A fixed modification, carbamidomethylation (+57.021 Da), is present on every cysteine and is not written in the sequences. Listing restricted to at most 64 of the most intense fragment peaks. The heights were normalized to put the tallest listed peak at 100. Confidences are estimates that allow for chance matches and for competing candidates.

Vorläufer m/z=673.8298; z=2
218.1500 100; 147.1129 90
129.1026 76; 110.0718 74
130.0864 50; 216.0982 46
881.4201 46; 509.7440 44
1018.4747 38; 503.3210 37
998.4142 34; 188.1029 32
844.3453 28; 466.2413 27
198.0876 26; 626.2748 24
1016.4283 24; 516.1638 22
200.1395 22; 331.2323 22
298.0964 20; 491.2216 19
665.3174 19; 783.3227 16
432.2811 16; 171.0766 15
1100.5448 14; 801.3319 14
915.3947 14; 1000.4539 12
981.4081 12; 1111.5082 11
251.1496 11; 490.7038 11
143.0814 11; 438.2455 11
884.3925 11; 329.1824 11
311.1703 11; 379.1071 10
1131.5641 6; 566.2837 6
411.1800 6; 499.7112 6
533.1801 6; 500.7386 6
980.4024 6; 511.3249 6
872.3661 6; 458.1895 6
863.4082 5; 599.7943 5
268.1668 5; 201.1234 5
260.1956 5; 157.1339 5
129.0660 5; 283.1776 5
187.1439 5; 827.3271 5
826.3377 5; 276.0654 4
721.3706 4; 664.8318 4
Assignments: 147.1129 is y1 +K, 218.1500 is y2 +A, 331.2323 is y3 +I, 432.2811 is y4 +T, 503.3210 is y5 +A, 881.4201 is y7 +CW[+31.9898], 1018.4747 is y8 +H, 509.7440 is y8 2+, 1131.5641 is y9 +L, 566.2837 is y9 2+, 216.0982 is b2 +NT, 329.1824 is b3 +L, 466.2413 is b4 +H, 626.2748 is b5 +C, 844.3453 is b6 +W[+31.9898], 458.1895 is b7 2+ +A, 1016.4283 is b8 +T, 129.1026 is y1-H2O, 130.0864 is y1-NH3, 200.1395 is y2-H2O, 201.1234 is y2-NH3, 863.4082 is y7-H2O, 1000.4539 is y8-H2O, 500.7386 is y8-H2O 2+, 198.0876 is b2-H2O, 311.1703 is b3-H2O, 826.3377 is b6-H2O, 827.3271 is b6-NH3, 998.4142 is b8-H2O, 499.7112 is b8-H2O 2+, 1111.5082 is b9-H2O, 188.1029 is a2, 438.2455 is a4, 664.8318 is precursor-H2O 2+, 665.3174 is precursor-NH3 2+, 251.1496 is int LH, 298.0964 is int HC, 379.1071 is int CW[+31.9898], 411.1800 is int LHC, 516.1638 is int HCW[+31.9898], 110.0718 is imm. H
First choice: NTLHCW[+31.9898]ATIAK
Posterior probability: 0.90
Other contenders: -
Calculated mass: 1345.6449 Da
Backbone bonds with an ion: 9 of 10
Source protein: ADP,ATP carrier protein (sesB, Q26365)
Residues: 267-277
Organism: Drosophila melanogaster
Neutral mass: 1345.645 Da
Residues the ladder does not order: N1-T2

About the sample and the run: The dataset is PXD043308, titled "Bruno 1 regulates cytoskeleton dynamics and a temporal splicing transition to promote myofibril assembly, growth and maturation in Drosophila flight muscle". Origin (species): Drosophila melanogaster. Cleavage enzyme: trypsin. Fragment spectra were generated by HCD and measured on Q Exactive HF.